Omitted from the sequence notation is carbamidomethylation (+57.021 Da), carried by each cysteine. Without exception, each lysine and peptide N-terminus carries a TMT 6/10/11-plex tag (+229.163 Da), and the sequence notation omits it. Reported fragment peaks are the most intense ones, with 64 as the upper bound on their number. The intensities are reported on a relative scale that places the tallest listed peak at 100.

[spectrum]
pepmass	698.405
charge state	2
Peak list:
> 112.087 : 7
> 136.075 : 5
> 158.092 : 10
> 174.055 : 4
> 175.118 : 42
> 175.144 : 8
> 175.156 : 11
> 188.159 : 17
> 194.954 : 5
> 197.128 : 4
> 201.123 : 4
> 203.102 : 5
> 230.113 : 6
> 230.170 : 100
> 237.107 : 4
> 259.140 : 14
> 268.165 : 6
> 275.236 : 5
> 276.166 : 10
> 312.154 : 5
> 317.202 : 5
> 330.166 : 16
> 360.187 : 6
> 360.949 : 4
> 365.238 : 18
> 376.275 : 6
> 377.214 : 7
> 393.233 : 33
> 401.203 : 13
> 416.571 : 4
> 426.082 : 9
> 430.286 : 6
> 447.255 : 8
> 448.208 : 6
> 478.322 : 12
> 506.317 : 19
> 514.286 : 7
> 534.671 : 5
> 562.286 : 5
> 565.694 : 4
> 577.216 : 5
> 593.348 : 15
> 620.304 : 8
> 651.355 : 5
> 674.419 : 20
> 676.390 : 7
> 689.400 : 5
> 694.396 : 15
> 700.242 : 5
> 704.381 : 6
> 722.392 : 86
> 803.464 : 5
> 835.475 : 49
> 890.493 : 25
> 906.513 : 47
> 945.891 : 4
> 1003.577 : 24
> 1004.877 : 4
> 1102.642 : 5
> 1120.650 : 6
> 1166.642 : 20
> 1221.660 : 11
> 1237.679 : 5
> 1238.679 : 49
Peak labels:
| m/z | ion |
|---|---|
| 175.118 | y(1) +R |
| 276.166 | y(2) +T |
| 377.214 | y(3) +T |
| 674.419 | y(6) +IAI |
| 803.464 | y(7) +E |
| 890.493 | y(8) +S |
| 1003.577 | y(9) +I |
| 393.233 | b(1) +Y |
| 506.317 | b(2) +I |
| 593.348 | b(3) +S |
| 722.392 | b(4) +E |
| 835.475 | b(5) +I |
| 906.513 | b(6) +A |
| 1120.650 | b(8) +IT |
| 158.092 | y(1)-NH3 |
| 259.140 | y(2)-NH3 |
| 360.187 | y(3)-NH3 |
| 704.381 | b(4)-H2O |
| 1102.642 | b(8)-H2O |
| 365.238 | a(1) |
| 478.322 | a(2) |
| 694.396 | a(4) |
| 689.400 | precursor-H2O^2 |
| 201.123 | internal IS |
| 203.102 | internal TT |
| 312.154 | internal ISE-H2O |
| 330.166 | internal ISE |
| 401.203 | internal SEIA |
| 112.087 | immonium R-NH3 |
| 136.075 | immonium Y |
| 230.170 | tag ion |
Candidate: YISEIAITTR
Certainty: 99%
Also possible: none
PTMs: only the fixed ones; Calculated mass: 1394.7972 Da; Intensity explained: 71%; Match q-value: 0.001; Source protein: Ubiquitin carboxyl-terminal hydrolase 9X (Usp9x, P70398); Taxon: Mus musculus; Neutral mass: 1394.795 Da; Residues whose order the peaks leave open: none

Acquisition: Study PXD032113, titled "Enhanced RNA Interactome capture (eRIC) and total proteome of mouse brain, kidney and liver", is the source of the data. Sample: Mus musculus. Experimental condition: strain: C57BL/6J; genotype: wild type. Proteins were subjected to digestion with trypsin. Recorded on Orbitrap Fusion Lumos.